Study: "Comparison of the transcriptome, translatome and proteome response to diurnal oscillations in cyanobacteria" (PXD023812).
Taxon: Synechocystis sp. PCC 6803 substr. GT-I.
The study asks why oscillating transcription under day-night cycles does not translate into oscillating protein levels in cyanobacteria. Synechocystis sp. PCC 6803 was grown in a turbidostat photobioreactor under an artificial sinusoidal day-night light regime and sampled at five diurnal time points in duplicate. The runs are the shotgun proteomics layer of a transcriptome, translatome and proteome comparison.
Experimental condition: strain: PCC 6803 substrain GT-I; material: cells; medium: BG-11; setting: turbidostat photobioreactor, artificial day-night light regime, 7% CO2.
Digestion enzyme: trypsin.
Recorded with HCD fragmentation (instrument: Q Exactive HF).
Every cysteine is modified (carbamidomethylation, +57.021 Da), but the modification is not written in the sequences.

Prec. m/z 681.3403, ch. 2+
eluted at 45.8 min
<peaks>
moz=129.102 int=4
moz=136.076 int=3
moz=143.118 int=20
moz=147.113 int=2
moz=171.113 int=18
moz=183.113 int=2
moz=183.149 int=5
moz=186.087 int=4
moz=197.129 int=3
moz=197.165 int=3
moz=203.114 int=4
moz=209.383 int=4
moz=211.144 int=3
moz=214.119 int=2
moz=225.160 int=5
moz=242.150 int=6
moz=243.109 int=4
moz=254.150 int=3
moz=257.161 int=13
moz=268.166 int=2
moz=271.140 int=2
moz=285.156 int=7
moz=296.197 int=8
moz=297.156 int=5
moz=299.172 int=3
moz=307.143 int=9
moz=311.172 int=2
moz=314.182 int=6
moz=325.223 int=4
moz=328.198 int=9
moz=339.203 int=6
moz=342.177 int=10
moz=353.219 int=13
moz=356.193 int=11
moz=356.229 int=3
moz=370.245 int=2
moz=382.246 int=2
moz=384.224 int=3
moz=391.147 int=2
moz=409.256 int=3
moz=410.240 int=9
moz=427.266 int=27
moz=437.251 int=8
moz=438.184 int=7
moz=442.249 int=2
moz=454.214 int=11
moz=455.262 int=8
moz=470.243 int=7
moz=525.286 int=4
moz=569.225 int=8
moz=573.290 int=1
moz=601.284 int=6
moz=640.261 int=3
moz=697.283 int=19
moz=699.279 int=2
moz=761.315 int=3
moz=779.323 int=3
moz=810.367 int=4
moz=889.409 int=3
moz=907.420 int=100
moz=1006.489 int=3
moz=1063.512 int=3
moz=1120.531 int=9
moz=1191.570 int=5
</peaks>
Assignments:
- y1, 147.113
- y2, 307.143
- y3, 438.184
- y4, 569.225
- y5, 640.261
- y6, 697.283
- y7, 810.367
- y8, 907.420
- y8²⁺, 454.214
- y9, 1006.489
- y10, 1063.512
- y11, 1120.531
- y12, 1191.570
- b2, 171.113
- b3, 242.150
- b4, 299.172
- b5, 356.193
- b6, 455.262
- y1-H2O, 129.102
- b6-H2O, 437.251
- a2, 143.118
- a5, 328.198
- a6, 427.266
- int. PI-CO, 183.149
- int. AGG, 186.087
- int. VP, 197.129
- int. PI, 211.144
- int. GGV, 214.119
- int. GVP, 254.150
- int. PIG, 268.166
- int. AGGV, 285.156
- int. GGVP, 311.172
- int. PIGA, 339.203
- int. GAMM, 391.147
- int. PIGAM, 470.243
- int. PIGAMM, 601.284
Interpretation: GLAGGVPIGAMMCK - 0.99
Elemental formula: C57H100N16O16S3; Calculated monoisotopic mass: 1360.6665 Da; Intensity explained: 74%; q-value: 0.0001; Protein match: Acetylornithine aminotransferase (argD, P73133); Protein's organism: Synechocystis sp.; Precursor neutral mass: 1360.666 Da